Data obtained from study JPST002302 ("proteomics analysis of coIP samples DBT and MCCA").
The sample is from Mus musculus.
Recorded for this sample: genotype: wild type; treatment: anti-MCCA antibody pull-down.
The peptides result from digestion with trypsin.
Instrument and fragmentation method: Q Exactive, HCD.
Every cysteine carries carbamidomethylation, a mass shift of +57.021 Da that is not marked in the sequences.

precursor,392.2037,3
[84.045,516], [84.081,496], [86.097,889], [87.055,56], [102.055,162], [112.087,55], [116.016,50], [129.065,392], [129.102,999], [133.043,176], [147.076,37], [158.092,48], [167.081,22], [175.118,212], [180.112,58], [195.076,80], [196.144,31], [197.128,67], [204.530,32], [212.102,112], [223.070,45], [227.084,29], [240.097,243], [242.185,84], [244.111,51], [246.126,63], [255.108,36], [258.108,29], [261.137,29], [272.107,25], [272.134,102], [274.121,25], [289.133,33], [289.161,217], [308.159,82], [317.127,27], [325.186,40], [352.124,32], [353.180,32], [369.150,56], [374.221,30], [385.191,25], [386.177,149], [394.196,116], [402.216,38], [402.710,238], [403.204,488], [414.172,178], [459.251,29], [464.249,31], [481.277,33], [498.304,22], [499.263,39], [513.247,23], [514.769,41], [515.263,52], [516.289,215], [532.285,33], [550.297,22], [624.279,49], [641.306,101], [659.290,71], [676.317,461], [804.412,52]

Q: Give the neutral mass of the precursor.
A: Subtract 1.00728 from the m/z and multiply the result by 3: 1173.589 Da.

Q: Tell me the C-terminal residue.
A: Residue: arginine (R).

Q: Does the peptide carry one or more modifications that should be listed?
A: No modifications to list.

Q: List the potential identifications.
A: EQIKCLNNR [confident, 99%]

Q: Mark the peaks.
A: {"Imm-L/I": 86.10, "Imm-E-H2O": 84.05, "Imm-K-NH3": 84.08, "y3": 403.20, "y5": 676.32, "b2-H2O": 240.10, "y6 2+": 402.71, "y2": 289.16, "y4": 516.29, "y1": 175.12, "Imm-C(cam)": 133.04, "a1": 102.06, "y3-NH3": 386.18, "y6-NH3 2+": 394.20, "y2-NH3": 272.13, "b5-H2O": 641.31, "int. IK": 242.19, "y5-NH3": 659.29, "int. CL-CO": 246.13, "Imm-N": 87.06, "Imm-R-NH3": 112.09, "y6": 804.41, "y1-NH3": 158.09, "y8-NH3 2+": 514.77, "y4-NH3": 499.26, "int. IKC": 402.22, "int. KC": 289.13, "b4-H2O": 481.28, "b3-H2O": 353.18, "b2": 258.11, "y7 2+": 459.25, "int. KC-CO": 261.14, "y3-H2O": 385.19, "int. CL": 274.12}

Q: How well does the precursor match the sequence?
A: The m/z should be 392.2048 in theory, so the error is -2.7 ppm.

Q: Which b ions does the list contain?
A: b2.

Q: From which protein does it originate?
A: Keratin, type II cuticular Hb2 (Krt82, Q99M74), residues 120 to 128.